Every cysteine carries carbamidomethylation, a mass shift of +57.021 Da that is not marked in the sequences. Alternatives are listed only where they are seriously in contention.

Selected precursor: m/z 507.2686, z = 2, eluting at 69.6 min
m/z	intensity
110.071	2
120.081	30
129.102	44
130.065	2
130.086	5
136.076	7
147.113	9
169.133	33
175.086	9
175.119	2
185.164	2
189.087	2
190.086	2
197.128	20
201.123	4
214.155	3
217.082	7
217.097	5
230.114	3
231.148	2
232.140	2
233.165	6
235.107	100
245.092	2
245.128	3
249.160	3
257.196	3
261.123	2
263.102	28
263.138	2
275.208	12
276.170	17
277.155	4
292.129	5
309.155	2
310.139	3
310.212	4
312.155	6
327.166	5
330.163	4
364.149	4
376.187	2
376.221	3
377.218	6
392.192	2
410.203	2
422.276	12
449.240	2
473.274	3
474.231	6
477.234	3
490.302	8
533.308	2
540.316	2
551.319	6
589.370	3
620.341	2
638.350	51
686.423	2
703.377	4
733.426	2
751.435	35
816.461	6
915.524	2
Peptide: DFISEFKK [secure]
Modifications: none
Elemental formula: C48H72N10O14
Explained intensity: 69%
Bond coverage: 6 of 7
Observed mass: 1012.523 Da
Stretches of unproven order: D1-F2
Labelled peaks:
  120.08 immonium F
  129.10 y1-18
  130.09 y1-17
  147.11 y1
  189.09 internal SE-28
  201.12 internal IS
  217.08 internal SE
  235.11 a2
  245.09 b2-18
  257.20 y2-18
  263.10 b2
  275.21 y2
  276.17 internal FK
  312.16 internal ISE-18
  330.16 internal ISE
  364.15 internal SEF
  376.19 b3
  376.22 y6^2
  422.28 y3
  477.23 internal FISE
  533.31 y4-18
  551.32 y4
  620.34 y5-18
  638.35 y5
  733.43 y6-18
  751.44 y6

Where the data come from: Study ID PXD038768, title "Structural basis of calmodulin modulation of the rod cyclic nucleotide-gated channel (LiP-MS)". Species of origin: Bos taurus. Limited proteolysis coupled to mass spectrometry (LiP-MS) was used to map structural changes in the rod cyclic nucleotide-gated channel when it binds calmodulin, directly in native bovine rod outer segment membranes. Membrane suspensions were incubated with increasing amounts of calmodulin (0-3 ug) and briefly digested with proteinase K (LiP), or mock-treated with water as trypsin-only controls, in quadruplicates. Experimental condition: material: rod outer segment membranes. The enzyme used for digestion was trypsin. The fragmentation method was HCD, and the measurements were made on Orbitrap Exploris 480.